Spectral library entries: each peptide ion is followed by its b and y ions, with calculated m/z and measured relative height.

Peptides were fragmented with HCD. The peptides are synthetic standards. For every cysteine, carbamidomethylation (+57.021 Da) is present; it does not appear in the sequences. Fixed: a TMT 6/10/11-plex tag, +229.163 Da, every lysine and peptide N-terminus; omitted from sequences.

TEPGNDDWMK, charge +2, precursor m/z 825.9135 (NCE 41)
• 331.218: 809 b1
• 376.276: 739 y1
• 460.260: 999 b2
• 507.316: 470 y2
• 557.313: 50 b3
• 614.335: 80 b4
• 693.396: 569 y3
• 728.378: 60 b5
• 808.422: 220 y4
• 843.405: 170 b6
• 923.449: 60 y5
• 958.432: 450 b7
• 1037.492: 50 y6
• 1094.514: 60 y7
• 1144.511: 50 b8
• 1191.567: 210 y8
• 1275.551: 20 b9
• 1320.609: 10 y9

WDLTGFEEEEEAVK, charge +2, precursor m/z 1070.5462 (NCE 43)
• 376.276: 460 y1
• 416.250: 180 b1
• 475.344: 160 y2
• 531.276: 999 b2
• 546.381: 160 y3
• 644.361: 190 b3
• 675.424: 50 y4
• 745.408: 120 b4
• 802.430: 160 b5
• 804.466: 40 y5
• 933.509: 20 y6
• 949.498: 100 b6
• 1062.552: 20 y7
• 1078.541: 80 b7
• 1207.583: 40 b8
• 1336.626: 40 b9
• 1395.684: 10 y10
• 1465.668: 20 b10
• 1496.732: 20 y11

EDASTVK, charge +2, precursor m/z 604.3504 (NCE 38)
• 359.213: 370 b1
• 376.276: 799 y1
• 474.240: 999 b2
• 475.344: 240 y2
• 545.277: 240 b3
• 576.392: 200 y3
• 632.309: 180 b4
• 663.424: 320 y4
• 733.357: 350 b5
• 734.461: 549 y5
• 832.425: 330 b6
• 849.488: 340 y6

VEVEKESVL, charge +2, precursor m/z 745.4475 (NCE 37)
• 132.102: 10 y1
• 231.170: 120 y2
• 329.239: 569 b1
• 458.281: 699 b2
• 516.811: 70 y7^2+
• 522.329: 230 b5^2+
• 557.350: 260 b3
• 586.850: 609 b6^2+
• 630.366: 999 b7^2+
• 679.900: 450 b8^2+
• 686.392: 350 b4
• 804.503: 220 y5
• 933.545: 140 y6
• 1032.614: 160 y7
• 1161.656: 240 y8
• 1172.693: 30 b6

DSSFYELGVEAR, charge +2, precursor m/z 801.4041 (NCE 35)
• 175.119: 470 y1
• 246.156: 999 y2
• 345.197: 410 b1
• 375.199: 60 y3
• 432.229: 140 b2
• 474.267: 30 y4
• 519.261: 180 b3
• 531.289: 100 y5
• 644.373: 350 y6
• 666.330: 290 b4
• 773.415: 80 y7
• 829.393: 230 b5
• 936.479: 100 y8
• 958.436: 440 b6
• 1071.520: 140 b7
• 1083.547: 70 y9
• 1128.541: 250 b8
• 1170.579: 70 y10
• 1227.609: 80 b9
• 1257.611: 240 y11
• 1356.652: 130 b10
• 1427.689: 40 b11

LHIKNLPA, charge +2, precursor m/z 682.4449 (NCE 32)
• 187.108: 80 y2
• 300.192: 10 y3
• 343.254: 150 b1
• 475.831: 80 b4^2+
• 480.313: 90 b2
• 511.321: 50 y7^2+
• 532.853: 380 b5^2+
• 589.395: 999 b6^2+
• 593.397: 60 b3
• 637.921: 50 b7^2+
• 771.493: 70 y5
• 884.577: 40 y6
• 1021.636: 100 y7
• 1064.698: 20 b5
• 1177.782: 20 b6